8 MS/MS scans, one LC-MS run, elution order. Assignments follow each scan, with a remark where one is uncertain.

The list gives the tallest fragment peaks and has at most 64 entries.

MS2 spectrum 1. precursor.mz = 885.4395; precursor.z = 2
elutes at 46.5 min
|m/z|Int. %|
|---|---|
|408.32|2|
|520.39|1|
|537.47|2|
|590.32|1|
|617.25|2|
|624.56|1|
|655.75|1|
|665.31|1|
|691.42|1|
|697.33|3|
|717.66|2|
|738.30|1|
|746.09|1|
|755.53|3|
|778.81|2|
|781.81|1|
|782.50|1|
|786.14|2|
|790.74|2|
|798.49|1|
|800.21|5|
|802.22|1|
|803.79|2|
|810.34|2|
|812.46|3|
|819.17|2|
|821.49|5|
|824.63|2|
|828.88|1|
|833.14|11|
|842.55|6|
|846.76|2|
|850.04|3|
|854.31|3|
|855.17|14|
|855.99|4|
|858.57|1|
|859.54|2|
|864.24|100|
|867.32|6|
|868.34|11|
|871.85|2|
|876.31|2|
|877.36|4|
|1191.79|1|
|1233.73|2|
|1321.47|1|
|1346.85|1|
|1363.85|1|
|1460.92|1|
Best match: (carb)-FWGAQTQRSKENFK
Conf.: 40%
Close rivals: n/a
Ions assigned:
m/z 408.32: y3
m/z 537.47: y4
m/z 697.33: y12++
m/z 812.46: b13++
m/z 876.31: parent-H2O++

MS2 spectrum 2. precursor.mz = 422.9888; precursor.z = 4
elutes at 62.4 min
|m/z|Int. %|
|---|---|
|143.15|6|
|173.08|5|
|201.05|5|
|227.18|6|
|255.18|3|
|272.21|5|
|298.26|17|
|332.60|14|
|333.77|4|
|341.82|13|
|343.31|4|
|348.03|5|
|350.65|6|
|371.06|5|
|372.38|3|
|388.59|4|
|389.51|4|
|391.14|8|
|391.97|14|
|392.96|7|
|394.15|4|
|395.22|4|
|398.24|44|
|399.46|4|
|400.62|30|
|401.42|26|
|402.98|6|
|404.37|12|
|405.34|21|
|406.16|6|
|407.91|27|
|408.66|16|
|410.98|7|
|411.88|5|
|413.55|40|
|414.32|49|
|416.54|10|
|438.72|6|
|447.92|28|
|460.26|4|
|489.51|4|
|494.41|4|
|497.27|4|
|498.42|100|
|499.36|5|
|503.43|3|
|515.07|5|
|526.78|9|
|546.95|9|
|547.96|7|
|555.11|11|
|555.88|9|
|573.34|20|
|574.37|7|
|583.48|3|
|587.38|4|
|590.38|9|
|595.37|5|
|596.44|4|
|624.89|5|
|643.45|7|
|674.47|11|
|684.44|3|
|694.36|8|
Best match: no reliable match

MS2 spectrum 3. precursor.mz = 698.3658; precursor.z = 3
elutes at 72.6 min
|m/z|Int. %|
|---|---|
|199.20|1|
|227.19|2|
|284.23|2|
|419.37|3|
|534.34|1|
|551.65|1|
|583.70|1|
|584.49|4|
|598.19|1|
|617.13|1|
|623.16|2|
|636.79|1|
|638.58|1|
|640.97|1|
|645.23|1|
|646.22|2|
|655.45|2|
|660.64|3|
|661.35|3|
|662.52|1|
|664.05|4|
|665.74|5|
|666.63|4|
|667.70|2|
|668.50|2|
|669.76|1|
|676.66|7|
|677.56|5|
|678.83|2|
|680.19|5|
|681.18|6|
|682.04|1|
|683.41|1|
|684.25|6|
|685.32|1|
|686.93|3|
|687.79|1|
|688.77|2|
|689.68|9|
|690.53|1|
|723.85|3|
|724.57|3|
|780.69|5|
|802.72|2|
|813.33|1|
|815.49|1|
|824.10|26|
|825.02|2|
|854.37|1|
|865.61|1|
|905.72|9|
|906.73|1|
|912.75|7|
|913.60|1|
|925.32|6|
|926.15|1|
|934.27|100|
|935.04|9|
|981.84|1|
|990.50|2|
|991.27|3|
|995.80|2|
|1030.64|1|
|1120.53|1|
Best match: no confident match

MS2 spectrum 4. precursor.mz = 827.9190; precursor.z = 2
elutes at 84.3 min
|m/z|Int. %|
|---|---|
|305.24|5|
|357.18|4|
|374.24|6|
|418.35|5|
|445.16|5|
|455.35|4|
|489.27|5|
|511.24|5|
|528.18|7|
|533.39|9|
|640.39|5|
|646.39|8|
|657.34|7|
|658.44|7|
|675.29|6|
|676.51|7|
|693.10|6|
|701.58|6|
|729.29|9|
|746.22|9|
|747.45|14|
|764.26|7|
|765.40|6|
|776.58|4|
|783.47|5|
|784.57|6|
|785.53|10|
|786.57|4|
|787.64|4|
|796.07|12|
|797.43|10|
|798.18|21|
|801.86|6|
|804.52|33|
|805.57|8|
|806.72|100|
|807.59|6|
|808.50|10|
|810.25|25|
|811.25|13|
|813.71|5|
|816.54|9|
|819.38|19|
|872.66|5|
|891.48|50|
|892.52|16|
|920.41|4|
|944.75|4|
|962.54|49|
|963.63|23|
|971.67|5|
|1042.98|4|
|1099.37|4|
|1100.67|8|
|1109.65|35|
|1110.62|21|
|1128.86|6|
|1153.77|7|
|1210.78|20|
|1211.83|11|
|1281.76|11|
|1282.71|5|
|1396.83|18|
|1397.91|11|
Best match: SK(carb)DATFASGTLDLSAK
Conf.: 50%
Close rivals: (carb)-SKDATFASGTLDLSAK (confidence 35%)
From protein: Major biofilm matrix component (tasA, P54507)
Ions assigned for the leading candidate:
m/z 305.24: y3
m/z 357.18: b3-NH3
m/z 374.24: b3
m/z 418.35: y4
m/z 445.16: b4
m/z 528.18: b5-H2O
m/z 533.39: y5
m/z 646.39: y6
m/z 675.29: b6-H2O
m/z 747.45: y7
m/z 784.57: y15++
m/z 804.52: y8
m/z 805.57: y8 isotope
m/z 891.48: y9
m/z 892.52: y9 isotope
m/z 962.54: y10
m/z 963.63: y10 isotope
m/z 1109.65: y11
m/z 1110.62: y11 isotope
m/z 1210.78: y12
m/z 1211.83: y12 isotope
m/z 1281.76: y13
m/z 1282.71: y13 isotope
m/z 1396.83: y14
m/z 1397.91: y14 isotope

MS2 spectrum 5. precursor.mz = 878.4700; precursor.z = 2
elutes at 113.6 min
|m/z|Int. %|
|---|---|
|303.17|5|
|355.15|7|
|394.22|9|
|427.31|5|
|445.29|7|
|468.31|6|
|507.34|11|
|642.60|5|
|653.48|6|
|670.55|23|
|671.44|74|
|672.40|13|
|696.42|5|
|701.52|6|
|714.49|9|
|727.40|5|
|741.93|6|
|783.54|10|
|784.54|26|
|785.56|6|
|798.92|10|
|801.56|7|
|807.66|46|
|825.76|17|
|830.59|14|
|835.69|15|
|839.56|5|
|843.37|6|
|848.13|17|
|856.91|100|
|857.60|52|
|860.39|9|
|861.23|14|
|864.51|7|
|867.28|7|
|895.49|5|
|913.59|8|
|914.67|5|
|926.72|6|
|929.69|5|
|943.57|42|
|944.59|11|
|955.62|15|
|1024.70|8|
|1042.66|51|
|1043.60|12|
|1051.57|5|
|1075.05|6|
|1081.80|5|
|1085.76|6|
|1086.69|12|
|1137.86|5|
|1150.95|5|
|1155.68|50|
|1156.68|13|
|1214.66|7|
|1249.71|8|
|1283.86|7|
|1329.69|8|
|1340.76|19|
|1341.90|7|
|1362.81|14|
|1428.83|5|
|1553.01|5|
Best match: (carb)-VC(cam)IGKIEELPEQLGK
Conf.: 85%
Close rivals: n/a
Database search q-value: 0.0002
From protein: Assimilatory nitrite reductase [NAD(P)H] small subunit (nasE, P42436)
Ions assigned:
m/z 303.17: b2
m/z 427.31: y4-H2O
m/z 642.60: y11++
m/z 653.48: y6-H2O
m/z 671.44: y6
m/z 672.40: y6 isotope
m/z 696.42: b6-H2O
m/z 714.49: b6
m/z 727.40: y13++
m/z 784.54: y7
m/z 785.56: y7 isotope
m/z 807.66: y14++
m/z 843.37: b7
m/z 895.49: y8-H2O
m/z 913.59: y8
m/z 914.67: y8 isotope
m/z 1042.66: y9
m/z 1043.60: y9 isotope
m/z 1085.76: b9
m/z 1155.68: y10
m/z 1156.68: y10 isotope
m/z 1283.86: y11
m/z 1340.76: y12
m/z 1341.90: y12 isotope
m/z 1553.01: b13

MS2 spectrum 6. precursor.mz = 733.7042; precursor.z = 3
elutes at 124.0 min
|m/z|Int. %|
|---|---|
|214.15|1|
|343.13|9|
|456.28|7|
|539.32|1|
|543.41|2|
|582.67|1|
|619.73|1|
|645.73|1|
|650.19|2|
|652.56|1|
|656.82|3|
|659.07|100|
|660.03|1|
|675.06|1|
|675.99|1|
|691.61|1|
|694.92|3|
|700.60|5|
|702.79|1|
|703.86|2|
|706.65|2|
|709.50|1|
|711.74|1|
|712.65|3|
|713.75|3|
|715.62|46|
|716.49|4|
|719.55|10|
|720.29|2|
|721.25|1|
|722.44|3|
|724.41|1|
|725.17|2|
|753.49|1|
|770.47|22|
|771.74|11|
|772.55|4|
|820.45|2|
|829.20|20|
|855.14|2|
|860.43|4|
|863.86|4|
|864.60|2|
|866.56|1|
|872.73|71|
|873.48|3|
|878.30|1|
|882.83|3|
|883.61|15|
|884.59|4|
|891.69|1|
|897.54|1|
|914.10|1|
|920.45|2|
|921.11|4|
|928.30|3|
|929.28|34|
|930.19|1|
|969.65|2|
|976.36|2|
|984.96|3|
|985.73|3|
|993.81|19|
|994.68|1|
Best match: (carb)-GIEISNLLPEQRMQERGW
Conf.: 85%
Close rivals: n/a
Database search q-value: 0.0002
From protein: Pyridoxal 5'-phosphate synthase subunit PdxS (pdxS, P37527)
Ions assigned:
m/z 343.13: b3
m/z 456.28: b4
m/z 659.07: y10++
m/z 700.60: y17+++
m/z 715.62: y11++
m/z 770.47: b7
m/z 771.74: y12++
m/z 829.20: y13++
m/z 872.73: y14++
m/z 883.61: b8
m/z 884.59: b8 isotope
m/z 929.28: y15++
m/z 993.81: y16++

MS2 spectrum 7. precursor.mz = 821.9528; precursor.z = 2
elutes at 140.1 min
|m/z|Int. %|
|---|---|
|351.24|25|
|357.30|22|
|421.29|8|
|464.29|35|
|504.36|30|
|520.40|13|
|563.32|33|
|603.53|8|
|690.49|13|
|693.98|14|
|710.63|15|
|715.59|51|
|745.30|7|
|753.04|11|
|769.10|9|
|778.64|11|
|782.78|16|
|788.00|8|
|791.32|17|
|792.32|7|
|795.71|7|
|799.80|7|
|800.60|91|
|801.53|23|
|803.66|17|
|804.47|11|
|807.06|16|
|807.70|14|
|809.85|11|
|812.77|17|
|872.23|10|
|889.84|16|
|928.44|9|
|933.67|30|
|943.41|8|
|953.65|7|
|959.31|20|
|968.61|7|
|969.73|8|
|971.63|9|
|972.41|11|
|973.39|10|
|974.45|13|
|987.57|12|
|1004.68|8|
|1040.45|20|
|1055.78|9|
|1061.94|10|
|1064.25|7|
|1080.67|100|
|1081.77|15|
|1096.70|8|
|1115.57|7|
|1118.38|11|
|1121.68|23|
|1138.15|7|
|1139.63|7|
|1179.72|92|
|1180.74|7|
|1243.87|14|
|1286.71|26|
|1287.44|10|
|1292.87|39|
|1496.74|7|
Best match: (carb)-GIHLVFDQSVFPLK
Conf.: 85%
Close rivals: n/a
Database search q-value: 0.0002
From protein: Aerobic glycerol-3-phosphate dehydrogenase (glpD, P18158)
Ions assigned:
m/z 351.24: b3
m/z 357.30: y3
m/z 464.29: b4
m/z 504.36: y4
m/z 563.32: b5
m/z 603.53: y5
m/z 690.49: y6
m/z 715.59: y12++
m/z 933.67: y8
m/z 953.65: b8
m/z 1040.45: b9
m/z 1080.67: y9
m/z 1081.77: y9 isotope
m/z 1121.68: b10-H2O
m/z 1139.63: b10
m/z 1179.72: y10
m/z 1180.74: y10 isotope
m/z 1286.71: b11
m/z 1292.87: y11
m/z 1496.74: b13

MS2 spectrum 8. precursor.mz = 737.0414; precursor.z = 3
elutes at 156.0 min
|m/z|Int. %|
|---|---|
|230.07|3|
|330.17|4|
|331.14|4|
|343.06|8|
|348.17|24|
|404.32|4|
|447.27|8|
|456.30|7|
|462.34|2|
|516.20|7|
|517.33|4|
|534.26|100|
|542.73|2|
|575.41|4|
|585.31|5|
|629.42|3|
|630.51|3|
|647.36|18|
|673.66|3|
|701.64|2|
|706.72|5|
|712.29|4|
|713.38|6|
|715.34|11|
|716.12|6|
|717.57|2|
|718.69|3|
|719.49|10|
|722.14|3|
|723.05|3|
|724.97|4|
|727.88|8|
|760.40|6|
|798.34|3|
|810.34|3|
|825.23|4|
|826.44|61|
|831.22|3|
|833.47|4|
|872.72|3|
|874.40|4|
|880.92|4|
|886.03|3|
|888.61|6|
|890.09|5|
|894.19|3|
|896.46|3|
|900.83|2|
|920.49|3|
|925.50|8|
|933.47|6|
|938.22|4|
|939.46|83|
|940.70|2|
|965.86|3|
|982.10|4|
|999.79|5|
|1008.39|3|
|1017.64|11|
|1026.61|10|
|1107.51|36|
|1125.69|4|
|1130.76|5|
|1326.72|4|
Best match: no peptide assigned

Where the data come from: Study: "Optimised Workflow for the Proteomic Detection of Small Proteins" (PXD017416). The sample originates from Bacillus subtilis subsp. subtilis str. 168. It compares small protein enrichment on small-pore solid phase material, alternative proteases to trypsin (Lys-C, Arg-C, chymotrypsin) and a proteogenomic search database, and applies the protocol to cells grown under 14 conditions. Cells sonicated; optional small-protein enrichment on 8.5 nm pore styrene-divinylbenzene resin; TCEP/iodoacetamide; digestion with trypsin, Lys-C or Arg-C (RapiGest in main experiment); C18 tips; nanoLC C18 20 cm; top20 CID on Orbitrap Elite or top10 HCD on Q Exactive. Experimental condition: strain: 168 trp+; material: cells; extract: Lys-C digest; method: LTQ Orbitrap Elite, CID. The digest was prepared with trypsin. The technique used to fragment the peptides was CID. Fragments were measured at unit resolution, so match them within 0.5 m/z.